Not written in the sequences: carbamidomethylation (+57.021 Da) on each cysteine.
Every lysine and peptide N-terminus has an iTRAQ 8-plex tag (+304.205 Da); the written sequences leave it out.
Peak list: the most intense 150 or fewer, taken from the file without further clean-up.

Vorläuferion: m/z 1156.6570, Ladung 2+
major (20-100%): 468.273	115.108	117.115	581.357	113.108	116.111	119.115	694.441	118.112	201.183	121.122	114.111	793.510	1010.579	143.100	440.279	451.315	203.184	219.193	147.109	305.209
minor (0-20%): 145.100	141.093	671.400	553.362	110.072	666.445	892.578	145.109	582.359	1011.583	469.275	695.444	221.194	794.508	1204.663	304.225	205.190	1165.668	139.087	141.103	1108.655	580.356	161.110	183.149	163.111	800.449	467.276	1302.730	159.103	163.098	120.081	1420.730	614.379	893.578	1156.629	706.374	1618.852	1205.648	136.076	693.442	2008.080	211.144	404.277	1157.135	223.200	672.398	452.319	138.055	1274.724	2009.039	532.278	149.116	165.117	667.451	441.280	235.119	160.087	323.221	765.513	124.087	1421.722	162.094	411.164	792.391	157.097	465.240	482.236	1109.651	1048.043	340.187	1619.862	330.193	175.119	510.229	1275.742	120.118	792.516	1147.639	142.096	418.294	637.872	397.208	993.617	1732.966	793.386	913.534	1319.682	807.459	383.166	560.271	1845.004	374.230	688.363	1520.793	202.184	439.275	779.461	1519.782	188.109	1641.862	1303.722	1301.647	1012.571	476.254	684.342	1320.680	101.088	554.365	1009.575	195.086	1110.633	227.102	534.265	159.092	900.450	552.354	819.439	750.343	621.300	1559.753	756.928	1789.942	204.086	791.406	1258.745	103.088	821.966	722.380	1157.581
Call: YLIVVTDGHPLEGYK
Confidence: 0.99
Modifications: only the fixed ones | Chemical formula: C94[13C]14H170N24[15N]2O29 | Monoisotopic mass: 2311.3037 Da | Mass error: -1.9 ppm | Cleavages seen: 14 of 14 | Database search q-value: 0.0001 | Measured neutral mass: 2311.299 Da
Fragment assignments:
- imm(H), 110.072
- reporter ion, 113.108
- reporter ion, 114.111
- reporter ion, 115.108
- reporter ion, 116.111
- reporter ion, 117.115
- reporter ion, 118.112
- reporter ion, 119.115
- reporter ion, 120.118
- reporter ion, 121.122
- imm(Y), 136.076
- int PL-CO, 183.149
- int GH, 195.086
- int PL, 211.144
- int HP, 235.119
- tag ion, 305.209
- int PLE, 340.187
- int PLEG, 397.208
- int TDGH, 411.164
- a1+, 440.279
- a1+ isotope, 441.280
- y1+, 451.315
- y1+ isotope, 452.319
- b1+, 468.273
- b1+ isotope, 469.275
- a2+, 553.362
- a2+ isotope, 554.365
- int PLEGY, 560.271
- b2+, 581.357
- b2+ isotope, 582.359
- y2+, 614.379
- a3+, 666.445
- a3+ isotope, 667.451
- y3+, 671.400
- y3+ isotope, 672.398
- b3+, 694.441
- b3+ isotope, 695.444
- b11++, 756.928
- a4+, 765.513
- b4+, 793.510
- b4+ isotope, 794.508
- y4+, 800.449
- b5+, 892.578
- b5+ isotope, 893.578
- y5+, 913.534
- b6+, 993.617
- y6+, 1010.579
- y6+ isotope, 1011.583
- b7+, 1108.655
- b7+ isotope, 1109.651
- y7+, 1147.639
- b8+, 1165.668
- y8+, 1204.663
- b9+, 1302.730
- y9+, 1319.682
- y9+ isotope, 1320.680
- y10+, 1420.730
- y10+ isotope, 1421.722
- y11+, 1519.782
- y11+ isotope, 1520.793
- y12+, 1618.852
- y12+ isotope, 1619.862

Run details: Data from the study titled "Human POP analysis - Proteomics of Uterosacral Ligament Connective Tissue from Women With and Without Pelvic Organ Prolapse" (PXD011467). Organism: Homo sapiens. Conditions of this sample: material: uterosacral ligament connective tissue. Protein cleavage by trypsin. Tandem mass spectra were obtained on Q Exactive.